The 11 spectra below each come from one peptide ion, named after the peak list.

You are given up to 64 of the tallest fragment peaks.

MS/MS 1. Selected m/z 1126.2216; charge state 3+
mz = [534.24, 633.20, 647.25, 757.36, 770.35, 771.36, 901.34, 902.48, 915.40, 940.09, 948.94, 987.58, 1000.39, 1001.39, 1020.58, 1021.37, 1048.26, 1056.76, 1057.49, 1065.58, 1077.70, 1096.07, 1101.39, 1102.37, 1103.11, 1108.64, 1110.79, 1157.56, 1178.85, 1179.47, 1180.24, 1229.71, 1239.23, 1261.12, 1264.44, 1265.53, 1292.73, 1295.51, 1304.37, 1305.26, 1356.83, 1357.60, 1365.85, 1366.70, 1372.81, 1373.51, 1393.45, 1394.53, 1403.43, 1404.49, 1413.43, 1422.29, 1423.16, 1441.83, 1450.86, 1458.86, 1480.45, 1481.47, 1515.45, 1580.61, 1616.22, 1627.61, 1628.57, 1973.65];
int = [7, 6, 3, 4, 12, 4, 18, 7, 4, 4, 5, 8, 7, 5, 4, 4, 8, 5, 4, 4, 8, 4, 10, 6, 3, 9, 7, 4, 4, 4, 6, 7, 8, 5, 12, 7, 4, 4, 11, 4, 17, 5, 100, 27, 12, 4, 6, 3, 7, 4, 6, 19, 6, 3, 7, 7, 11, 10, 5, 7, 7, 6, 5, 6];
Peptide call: FSINGKPIYHFVGTSTFSEYTVMHVGC(cam)VAK [99%]
Mods: carbamidomethylation on C27
Precursor error: +0.3 ppm
Backbone bonds with an ion: 16 of 29
Assigned peaks: 534.24: y5, 633.20: y6, 647.25: b6, 770.35: y7, 771.36: y7 iso1, 901.34: y8, 902.48: y8 iso1, 948.94: b17(2+), 987.58: y18(2+), 1000.39: y9, 1001.39: y9 iso1, 1020.58: b9, 1101.39: y10, 1102.37: y10 iso1, 1157.56: b10, 1178.85: y21(2+), 1264.44: y11, 1265.53: y11 iso1, 1304.37: b23(2+) or b11, 1356.83: y24-18(2+) or y24-17(2+), 1365.85: y24(2+), 1372.81: b24(2+), 1393.45: y12, 1394.53: y12 iso1, 1403.43: b12, 1404.49: b12 iso1, 1422.29: b25(2+), 1450.86: b26(2+), 1480.45: y13, 1481.47: y13 iso1, 1515.45: y27(2+), 1627.61: y14, 1628.57: y14 iso1, 1973.65: y18

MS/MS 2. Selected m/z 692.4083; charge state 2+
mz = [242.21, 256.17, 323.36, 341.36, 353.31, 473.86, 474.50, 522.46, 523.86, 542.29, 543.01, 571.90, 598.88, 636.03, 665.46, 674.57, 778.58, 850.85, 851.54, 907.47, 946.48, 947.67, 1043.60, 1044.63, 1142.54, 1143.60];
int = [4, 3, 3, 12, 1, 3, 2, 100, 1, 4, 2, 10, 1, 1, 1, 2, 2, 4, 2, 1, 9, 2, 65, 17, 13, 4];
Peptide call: LKVPPALNQFTR [99%]
Mods: none
Precursor error: -1.0 ppm
Backbone bonds with an ion: 4 of 11
Assigned peaks: 242.21: b2, 323.36: b3-18, 341.36: b3, 473.86: y8(2+), 522.46: y9(2+), 571.90: y10(2+), 665.46: y5, 946.48: y8, 947.67: y8 iso1, 1043.60: y9, 1044.63: y9 iso1, 1142.54: y10, 1143.60: y10 iso1

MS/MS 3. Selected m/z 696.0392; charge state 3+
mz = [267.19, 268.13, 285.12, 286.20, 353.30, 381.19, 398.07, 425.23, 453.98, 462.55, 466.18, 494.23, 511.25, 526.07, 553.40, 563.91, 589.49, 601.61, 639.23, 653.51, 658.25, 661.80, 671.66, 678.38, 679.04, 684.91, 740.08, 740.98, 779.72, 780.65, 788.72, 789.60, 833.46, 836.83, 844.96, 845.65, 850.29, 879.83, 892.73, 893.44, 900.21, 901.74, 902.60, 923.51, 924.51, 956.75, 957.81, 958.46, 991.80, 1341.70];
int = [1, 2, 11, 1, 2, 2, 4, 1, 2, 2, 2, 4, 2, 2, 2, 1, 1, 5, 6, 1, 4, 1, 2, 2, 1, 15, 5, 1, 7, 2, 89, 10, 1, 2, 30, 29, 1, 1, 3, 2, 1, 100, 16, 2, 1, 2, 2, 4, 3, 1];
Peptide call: NGLLLPHTTTDQELQHLR [99%]
Mods: none
Precursor error: -0.4 ppm
Backbone bonds with an ion: 7 of 17
Assigned peaks: 285.12: b3, 381.19: b4-17, 494.23: b5-17, 511.25: b5, 601.61: y15(3+), 639.23: y16(3+), 658.25: y17(3+), 740.08: y12(2+), 788.72: y13(2+), 844.96: y14(2+), 901.74: y15(2+), 923.51: y7, 924.51: y7 iso1, 958.46: y16(2+)

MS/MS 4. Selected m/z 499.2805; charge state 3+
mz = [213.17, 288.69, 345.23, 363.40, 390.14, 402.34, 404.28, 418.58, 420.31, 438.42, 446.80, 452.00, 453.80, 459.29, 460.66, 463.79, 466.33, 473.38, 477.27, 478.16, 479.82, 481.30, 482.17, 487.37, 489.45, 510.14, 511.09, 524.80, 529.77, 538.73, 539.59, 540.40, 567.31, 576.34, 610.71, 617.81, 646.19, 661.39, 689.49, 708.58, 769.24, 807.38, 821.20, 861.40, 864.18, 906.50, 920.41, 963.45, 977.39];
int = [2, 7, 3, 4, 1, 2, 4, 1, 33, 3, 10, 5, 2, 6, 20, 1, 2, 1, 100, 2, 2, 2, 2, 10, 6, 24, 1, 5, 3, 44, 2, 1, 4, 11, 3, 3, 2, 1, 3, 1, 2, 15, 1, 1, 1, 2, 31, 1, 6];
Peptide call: SQIHEIVLVGGSTR [99%]
Mods: none
Precursor error: +2.8 ppm
Backbone bonds with an ion: 5 of 13
Assigned peaks: 288.69: y6(2+), 363.40: y3, 404.28: b7(2+), 420.31: y4, 459.29: y5-18, 460.66: b8(2+), 477.27: y5, 478.16: y5 iso1, 510.14: b9(2+), 538.73: b10(2+), 576.34: y6, 689.49: y7, 807.38: b7, 920.41: b8

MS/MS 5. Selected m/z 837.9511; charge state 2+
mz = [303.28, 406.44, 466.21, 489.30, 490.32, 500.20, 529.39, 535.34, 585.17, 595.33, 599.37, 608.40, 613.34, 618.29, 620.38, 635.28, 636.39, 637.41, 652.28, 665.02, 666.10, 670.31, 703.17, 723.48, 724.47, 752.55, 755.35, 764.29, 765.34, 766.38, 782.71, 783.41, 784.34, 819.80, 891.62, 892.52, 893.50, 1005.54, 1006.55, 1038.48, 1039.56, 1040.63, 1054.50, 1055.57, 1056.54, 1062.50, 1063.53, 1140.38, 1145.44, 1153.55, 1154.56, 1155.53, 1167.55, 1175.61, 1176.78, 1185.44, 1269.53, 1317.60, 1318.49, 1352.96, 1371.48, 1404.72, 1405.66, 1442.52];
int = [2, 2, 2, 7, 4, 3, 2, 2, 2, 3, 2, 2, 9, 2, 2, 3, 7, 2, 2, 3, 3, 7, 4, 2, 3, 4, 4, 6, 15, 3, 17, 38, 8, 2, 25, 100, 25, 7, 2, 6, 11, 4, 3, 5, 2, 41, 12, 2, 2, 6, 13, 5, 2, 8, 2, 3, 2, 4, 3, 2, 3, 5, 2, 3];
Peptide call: ALADEIGIPFLETSAK [90%]
Mods: none
Precursor error: +0.0 ppm
Backbone bonds with an ion: 6 of 15
Assigned peaks: 500.20: b5, 535.34: y5, 595.33: b6-18, 613.34: b6, 652.28: b7-18, 670.31: b7, 765.34: b8-18, 766.38: b8-18 iso1, 783.41: b8, 784.34: b8 iso1, 892.52: y8, 893.50: y8 iso1, 1005.54: y9, 1006.55: y9 iso1, 1062.50: y10, 1063.53: y10 iso1, 1175.61: y11, 1176.78: y11 iso1, 1269.53: b12

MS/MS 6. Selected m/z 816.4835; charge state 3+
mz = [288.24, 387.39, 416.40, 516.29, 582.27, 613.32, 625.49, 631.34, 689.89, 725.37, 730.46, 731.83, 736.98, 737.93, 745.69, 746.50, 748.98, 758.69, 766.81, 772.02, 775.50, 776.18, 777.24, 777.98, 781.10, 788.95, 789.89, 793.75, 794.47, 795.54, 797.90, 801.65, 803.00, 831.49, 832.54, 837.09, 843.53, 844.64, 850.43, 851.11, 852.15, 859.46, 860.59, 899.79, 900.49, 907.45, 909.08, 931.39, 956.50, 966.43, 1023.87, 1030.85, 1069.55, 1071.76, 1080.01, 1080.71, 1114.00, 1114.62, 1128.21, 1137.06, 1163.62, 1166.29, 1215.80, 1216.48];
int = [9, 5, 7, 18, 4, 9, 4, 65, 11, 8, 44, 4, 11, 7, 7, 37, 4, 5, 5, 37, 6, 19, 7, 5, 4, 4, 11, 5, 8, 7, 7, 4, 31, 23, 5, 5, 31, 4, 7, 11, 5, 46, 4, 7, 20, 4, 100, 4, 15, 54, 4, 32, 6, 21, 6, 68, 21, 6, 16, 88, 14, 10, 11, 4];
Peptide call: RQIINSGPIIASQLLLVDEVIR [99%]
Mods: none
Precursor error: +0.6 ppm
Backbone bonds with an ion: 11 of 21
Assigned peaks: 288.24: y2, 387.39: y3, 516.29: y4, 582.27: b11(2+), 613.32: y5-18, 625.49: b5, 631.34: y5, 689.89: b13(2+), 730.46: y6, 746.50: b14(2+), 794.47: b15-17(2+) or b15-18(2+), 803.00: b15(2+), 831.49: y15-17(2+) or y15-18(2+), 843.53: y7, 844.64: y7 iso1, 859.46: b16(2+), 900.49: b17-17(2+) or b17-18(2+), 909.08: b17(2+), 956.50: y8, 966.43: b18(2+), 1030.85: b19(2+), 1069.55: y9, 1071.76: b20-18(2+), 1080.71: b20(2+), 1128.21: b21-18(2+), 1137.06: b21(2+), 1163.62: b11

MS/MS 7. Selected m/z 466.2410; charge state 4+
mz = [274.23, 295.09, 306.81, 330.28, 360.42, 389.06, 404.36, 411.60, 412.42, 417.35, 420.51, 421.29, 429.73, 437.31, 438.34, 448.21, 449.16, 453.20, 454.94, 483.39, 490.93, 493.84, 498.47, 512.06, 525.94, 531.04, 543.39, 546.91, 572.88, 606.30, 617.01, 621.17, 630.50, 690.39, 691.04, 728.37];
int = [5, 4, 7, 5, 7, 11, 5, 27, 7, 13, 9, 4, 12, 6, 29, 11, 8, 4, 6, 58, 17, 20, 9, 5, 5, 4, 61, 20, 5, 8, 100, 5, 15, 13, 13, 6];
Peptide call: RAPSAFFVFMEEFRK [99%]
Mods: none
Precursor error: +0.2 ppm
Backbone bonds with an ion: 5 of 14
Assigned peaks: 420.51: y6(2+), 483.39: b5, 493.84: y7(2+), 543.39: y8(2+), 617.01: y9(2+), 630.50: b6, 690.39: y10(2+) or y5-18

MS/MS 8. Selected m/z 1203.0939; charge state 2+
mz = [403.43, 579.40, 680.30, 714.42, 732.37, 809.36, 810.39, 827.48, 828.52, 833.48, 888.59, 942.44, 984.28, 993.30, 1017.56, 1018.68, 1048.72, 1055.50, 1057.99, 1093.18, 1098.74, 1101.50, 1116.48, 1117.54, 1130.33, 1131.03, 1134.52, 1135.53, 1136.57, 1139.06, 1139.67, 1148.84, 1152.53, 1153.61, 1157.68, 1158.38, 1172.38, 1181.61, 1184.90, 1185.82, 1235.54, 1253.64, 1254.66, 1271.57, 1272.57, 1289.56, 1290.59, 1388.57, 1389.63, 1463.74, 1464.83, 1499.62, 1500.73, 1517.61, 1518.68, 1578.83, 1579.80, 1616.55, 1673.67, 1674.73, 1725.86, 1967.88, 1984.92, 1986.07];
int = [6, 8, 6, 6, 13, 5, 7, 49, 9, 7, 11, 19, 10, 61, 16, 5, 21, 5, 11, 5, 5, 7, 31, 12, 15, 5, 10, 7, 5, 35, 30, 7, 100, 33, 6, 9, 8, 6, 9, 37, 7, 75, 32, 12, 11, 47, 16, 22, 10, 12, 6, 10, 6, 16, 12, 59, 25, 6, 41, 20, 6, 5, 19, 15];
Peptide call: KYEPTIGVEVHPLDFTTNC(cam)GK [99%]
Mods: carbamidomethylation on C19
Precursor error: -0.0 ppm
Backbone bonds with an ion: 15 of 20
Assigned peaks: 579.40: y5, 680.30: y6, 714.42: b6-18, 732.37: b6, 809.36: y7-18, 810.39: y7-17, 827.48: y7, 828.52: y7 iso1, 888.59: b8, 942.44: y8, 993.30: y18(2+), 1017.56: b9, 1018.68: b9 iso1, 1048.72: y19-18(2+), 1055.50: y9, 1057.99: y19(2+), 1098.74: b10-18, 1101.50: b19(2+), 1116.48: b10, 1117.54: b10 iso1, 1130.33: b20(2+) or y20-18(2+), 1134.52: y10-18, 1139.06: y20(2+), 1152.53: y10, 1153.61: y10 iso1, 1235.54: b11-18, 1253.64: b11, 1254.66: b11 iso1, 1271.57: y11-18, 1272.57: y11-18 iso1, 1289.56: y11, 1290.59: y11 iso1, 1388.57: y12, 1389.63: y12 iso1, 1463.74: b13, 1464.83: b13 iso1, 1499.62: y13-18, 1517.61: y13, 1518.68: y13 iso1, 1578.83: b14, 1579.80: b14 iso1, 1616.55: y14, 1673.67: y15, 1674.73: y15 iso1, 1725.86: b15, 1967.88: y18-17, 1984.92: y18, 1986.07: y18 iso1

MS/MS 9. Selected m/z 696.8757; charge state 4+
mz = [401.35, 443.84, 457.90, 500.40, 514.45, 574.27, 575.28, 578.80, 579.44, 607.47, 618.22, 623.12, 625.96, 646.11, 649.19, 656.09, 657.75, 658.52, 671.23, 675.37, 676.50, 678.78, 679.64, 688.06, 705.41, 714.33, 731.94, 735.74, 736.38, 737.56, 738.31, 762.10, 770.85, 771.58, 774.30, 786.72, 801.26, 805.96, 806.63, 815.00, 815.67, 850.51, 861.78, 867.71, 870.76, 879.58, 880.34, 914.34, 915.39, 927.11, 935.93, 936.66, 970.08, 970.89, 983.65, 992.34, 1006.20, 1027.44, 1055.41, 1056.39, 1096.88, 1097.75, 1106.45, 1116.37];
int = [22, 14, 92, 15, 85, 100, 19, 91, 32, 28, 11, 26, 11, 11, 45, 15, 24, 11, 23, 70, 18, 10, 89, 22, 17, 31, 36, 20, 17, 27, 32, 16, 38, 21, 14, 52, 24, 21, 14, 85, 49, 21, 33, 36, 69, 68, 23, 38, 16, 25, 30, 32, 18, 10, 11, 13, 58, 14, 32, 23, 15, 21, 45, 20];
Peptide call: ALNEHHVLLEGTLLKPNMVTPGSDAK [99%]
Mods: none
Precursor error: +3.5 ppm
Backbone bonds with an ion: 13 of 25
Assigned peaks: 401.35: b7(2+), 457.90: b8(2+), 514.45: b9(2+) or b14(3+), 574.27: y6, 575.28: y6 iso1, 578.80: b10(2+), 607.47: b11(2+), 675.37: y7, 676.50: y7 iso1, 679.64: y13(2+), 714.33: b13(2+), 735.74: y14(2+), 762.10: b14-18(2+), 770.85: b14(2+), 774.30: y8, 786.72: y15(2+) or y22(3+), 801.26: b7, 815.00: y16(2+), 867.71: y24(3+), 879.58: y17(2+), 914.34: b8, 915.39: b8 iso1, 935.93: y18(2+), 1006.20: b18(2+), 1027.44: b9, 1055.41: b19(2+), 1106.45: b20(2+), 1116.37: y11

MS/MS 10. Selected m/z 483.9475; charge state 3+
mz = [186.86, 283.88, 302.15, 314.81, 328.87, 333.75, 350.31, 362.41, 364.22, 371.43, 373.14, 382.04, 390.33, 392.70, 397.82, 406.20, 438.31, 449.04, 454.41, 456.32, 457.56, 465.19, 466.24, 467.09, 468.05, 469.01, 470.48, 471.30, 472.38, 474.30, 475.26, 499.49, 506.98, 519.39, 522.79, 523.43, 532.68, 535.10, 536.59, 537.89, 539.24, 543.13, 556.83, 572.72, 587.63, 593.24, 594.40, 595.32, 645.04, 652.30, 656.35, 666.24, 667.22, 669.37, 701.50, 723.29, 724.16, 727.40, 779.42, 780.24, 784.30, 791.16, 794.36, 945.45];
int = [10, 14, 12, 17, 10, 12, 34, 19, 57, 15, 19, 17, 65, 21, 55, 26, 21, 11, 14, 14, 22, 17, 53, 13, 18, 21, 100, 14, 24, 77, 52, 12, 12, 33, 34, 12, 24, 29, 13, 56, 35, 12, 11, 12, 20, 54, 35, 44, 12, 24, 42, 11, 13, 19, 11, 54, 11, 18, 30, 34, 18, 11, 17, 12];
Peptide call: FLKPAVAGFLMQK [99%]
Mods: none
Precursor error: -0.5 ppm
Backbone bonds with an ion: 6 of 12
Assigned peaks: 328.87: b6(2+), 333.75: y5(2+), 362.41: y6(2+), 364.22: b7(2+), 392.70: b8(2+), 397.82: y7(2+), 406.20: y3, 466.24: b9(2+), 519.39: y4, 522.79: b10(2+), 595.32: y11(2+), 652.30: b12(2+) or y12(2+), 656.35: b6, 666.24: y5, 723.29: y6, 724.16: y6 iso1, 727.40: b7, 784.30: b8, 794.36: y7

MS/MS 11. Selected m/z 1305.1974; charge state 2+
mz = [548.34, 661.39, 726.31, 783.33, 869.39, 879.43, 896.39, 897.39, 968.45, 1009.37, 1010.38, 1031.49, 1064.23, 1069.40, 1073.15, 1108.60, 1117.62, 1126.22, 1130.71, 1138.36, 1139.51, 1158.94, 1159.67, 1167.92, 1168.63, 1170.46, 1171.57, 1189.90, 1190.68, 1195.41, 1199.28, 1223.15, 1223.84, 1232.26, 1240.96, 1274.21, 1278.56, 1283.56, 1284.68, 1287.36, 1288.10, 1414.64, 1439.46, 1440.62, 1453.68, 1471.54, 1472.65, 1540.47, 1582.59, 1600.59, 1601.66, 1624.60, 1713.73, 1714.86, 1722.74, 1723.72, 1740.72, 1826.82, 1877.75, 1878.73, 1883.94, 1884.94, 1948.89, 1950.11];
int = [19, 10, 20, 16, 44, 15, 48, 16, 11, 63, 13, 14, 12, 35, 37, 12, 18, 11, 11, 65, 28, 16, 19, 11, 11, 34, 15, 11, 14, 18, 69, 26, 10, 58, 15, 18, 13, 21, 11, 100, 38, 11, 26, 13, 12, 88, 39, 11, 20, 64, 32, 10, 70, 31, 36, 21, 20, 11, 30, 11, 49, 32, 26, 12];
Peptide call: VIHDNFGIIEGLMTTVHAITATQK [99%]
Mods: none
Precursor error: +4.6 ppm
Backbone bonds with an ion: 19 of 23
Assigned peaks: 548.34: y5, 661.39: y6, 726.31: b6, 783.33: b7, 869.39: y8, 879.43: b8-17, 896.39: b8, 897.39: b8 iso1, 968.45: y9, 1009.37: b9, 1010.38: b9 iso1, 1031.49: b19(2+), 1069.40: y10, 1073.15: y20(2+), 1117.62: b21(2+), 1130.71: y21(2+), 1138.36: b10, 1139.51: b10 iso1, 1167.92: b22(2+), 1170.46: y11, 1171.57: y11 iso1, 1195.41: b11, 1199.28: y22(2+), 1232.26: b23(2+), 1283.56: y12-18, 1284.68: y12-18 iso1, 1414.64: y13, 1439.46: b13, 1440.62: b13 iso1, 1453.68: y14-18, 1471.54: y14, 1472.65: y14 iso1, 1540.47: b14, 1582.59: y15-18, 1600.59: y15, 1601.66: y15 iso1, 1624.60: b15-17, 1713.73: y16, 1714.86: y16 iso1, 1722.74: b16-18, 1740.72: b16, 1826.82: y17, 1877.75: b17, 1878.73: b17 iso1, 1883.94: y18, 1884.94: y18 iso1, 1948.89: b18

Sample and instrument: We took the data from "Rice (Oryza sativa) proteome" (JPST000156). Organism of origin: Oryza sativa. Digestion enzyme: trypsin. Spectra were acquired on LTQ Orbitrap. Fragment m/z values are accurate only to about 0.5.